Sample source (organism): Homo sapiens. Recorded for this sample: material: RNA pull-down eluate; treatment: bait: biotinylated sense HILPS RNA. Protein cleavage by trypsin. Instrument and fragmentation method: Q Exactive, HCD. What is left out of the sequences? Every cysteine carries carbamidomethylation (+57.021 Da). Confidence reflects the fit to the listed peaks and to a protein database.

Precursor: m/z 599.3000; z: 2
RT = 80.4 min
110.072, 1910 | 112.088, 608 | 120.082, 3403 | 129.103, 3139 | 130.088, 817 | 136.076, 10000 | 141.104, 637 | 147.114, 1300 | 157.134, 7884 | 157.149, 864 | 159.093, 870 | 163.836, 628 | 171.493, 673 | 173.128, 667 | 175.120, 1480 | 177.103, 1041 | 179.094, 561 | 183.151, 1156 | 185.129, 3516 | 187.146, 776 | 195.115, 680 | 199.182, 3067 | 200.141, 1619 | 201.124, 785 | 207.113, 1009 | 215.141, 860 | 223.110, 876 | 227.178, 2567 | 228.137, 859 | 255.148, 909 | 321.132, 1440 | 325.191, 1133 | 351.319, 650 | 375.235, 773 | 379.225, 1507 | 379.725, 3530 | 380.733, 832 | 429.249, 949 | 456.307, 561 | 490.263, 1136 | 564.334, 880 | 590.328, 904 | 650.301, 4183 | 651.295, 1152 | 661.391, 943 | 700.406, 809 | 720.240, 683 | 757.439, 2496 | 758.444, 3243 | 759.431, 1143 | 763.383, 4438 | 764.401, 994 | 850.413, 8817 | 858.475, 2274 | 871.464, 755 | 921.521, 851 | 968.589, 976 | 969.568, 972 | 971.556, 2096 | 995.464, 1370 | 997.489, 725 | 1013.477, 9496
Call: AIYSLCDLSR (confidence 99%)
Formula: C51H84N14O17S | Calculated monoisotopic mass: 1196.5860 Da | Precursor mass error: -0.4 ppm | Share of listed intensity explained: 47% | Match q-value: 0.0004 | Organism: Homo sapiens | Observed mass: 1196.585 Da | Order not fixed by the main ion series: A1-I2, L8-S9
Annotated peaks: [(112.09, "imm R-17"), (136.08, "imm Y"), (157.13, "a2"), (173.13, "internal SL-28"), (175.12, "y1"), (185.13, "b2"), (201.12, "internal SL"), (375.24, "y3"), (490.26, "y4"), (650.30, "y5"), (763.38, "y6"), (850.41, "y7"), (995.46, "y8-18"), (1013.48, "y8")]